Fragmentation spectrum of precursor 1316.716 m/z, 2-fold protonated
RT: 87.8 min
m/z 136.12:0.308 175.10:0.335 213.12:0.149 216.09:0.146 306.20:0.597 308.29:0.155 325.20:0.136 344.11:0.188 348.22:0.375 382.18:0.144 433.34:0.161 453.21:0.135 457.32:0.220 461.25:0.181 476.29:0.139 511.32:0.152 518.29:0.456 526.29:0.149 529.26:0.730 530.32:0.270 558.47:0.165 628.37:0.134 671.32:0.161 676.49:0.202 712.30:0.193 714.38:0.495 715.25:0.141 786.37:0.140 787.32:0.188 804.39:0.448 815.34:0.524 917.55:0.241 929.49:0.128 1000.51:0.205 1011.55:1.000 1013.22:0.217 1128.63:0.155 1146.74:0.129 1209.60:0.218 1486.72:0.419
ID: LAYLSQQLTQPAPPLPVTPVPDMR
Match confidence: 99%
Modified residues: none; Molecular formula: C120H194N30O34S; Calculated mass: 2631.4094 Da; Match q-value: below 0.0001; Measured neutral mass: 2631.417 Da; Stretches of unproven order: L1-Y3, S5-Q6, T9-Q10, P11-L15, P16-V17, P19-V20, P21-D22
Peak identities:
* 136.12 = immonium Y
* 175.10 = y1
* 306.20 = y2
* 348.22 = b3
* 433.34 = a4
* 461.25 = b4
* 518.29 = y4
* 676.49 = b6
* 714.38 = y6
* 715.25 = y6 isotope
* 786.37 = b7-H2O
* 787.32 = b7-NH3
* 804.39 = b7
* 815.34 = y7
* 917.55 = b8
* 1000.51 = b9-H2O
* 1011.55 = y9
* 1128.63 = b10-H2O
* 1146.74 = b10
* 1486.72 = y14

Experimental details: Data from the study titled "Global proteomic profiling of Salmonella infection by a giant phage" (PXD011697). Sample organism: Salmonella phage SPN3US. Experimental condition: material: cells; medium: M9CA medium with glucose. Cleavage enzyme: trypsin. What were the spectra measured on? Orbitrap Fusion Lumos. Fragments were measured at unit resolution, so match them within 0.5 m/z.